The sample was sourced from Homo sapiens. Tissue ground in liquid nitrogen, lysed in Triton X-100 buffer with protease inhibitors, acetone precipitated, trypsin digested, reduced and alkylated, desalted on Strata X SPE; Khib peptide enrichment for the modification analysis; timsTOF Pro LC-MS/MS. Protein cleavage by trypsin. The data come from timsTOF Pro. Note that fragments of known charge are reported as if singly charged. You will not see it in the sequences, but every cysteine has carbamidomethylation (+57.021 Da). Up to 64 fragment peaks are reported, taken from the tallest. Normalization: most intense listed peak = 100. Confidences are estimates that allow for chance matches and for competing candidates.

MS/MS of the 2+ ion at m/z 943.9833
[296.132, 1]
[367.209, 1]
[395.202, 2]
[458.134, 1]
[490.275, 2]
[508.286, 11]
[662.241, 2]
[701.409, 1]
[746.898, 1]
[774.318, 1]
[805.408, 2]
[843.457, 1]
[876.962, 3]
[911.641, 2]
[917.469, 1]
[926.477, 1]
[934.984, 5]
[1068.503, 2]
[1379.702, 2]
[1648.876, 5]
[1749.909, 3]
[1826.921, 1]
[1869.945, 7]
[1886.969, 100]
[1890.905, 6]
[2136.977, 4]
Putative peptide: HTGVIPTHHQFITNER
Assignment confidence: very likely, 90%
Chemical formula: C83H127N27O24; Calculated mass: 1885.9547 Da; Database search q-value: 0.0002; Protein: Sorbin and SH3 domain-containing protein 1 (SORBS1, Q9BX66); Protein positions: 761-776; Species: Homo sapiens; Precursor neutral mass: 1885.952 Da
Annotated peaks: 1379.702 = y(11), 746.898 = y(12)++ +I, 1648.876 = y(14) +GV, 1749.909 = y(15) +T, 296.132 = b(3) +HTG, 395.202 = b(4) +V, 508.286 = b(5) +I, 843.457 = b(8) +PTH, 490.275 = b(5)-H2O, 367.209 = a(4), 934.984 = parent-H2O++, 1886.969 = parent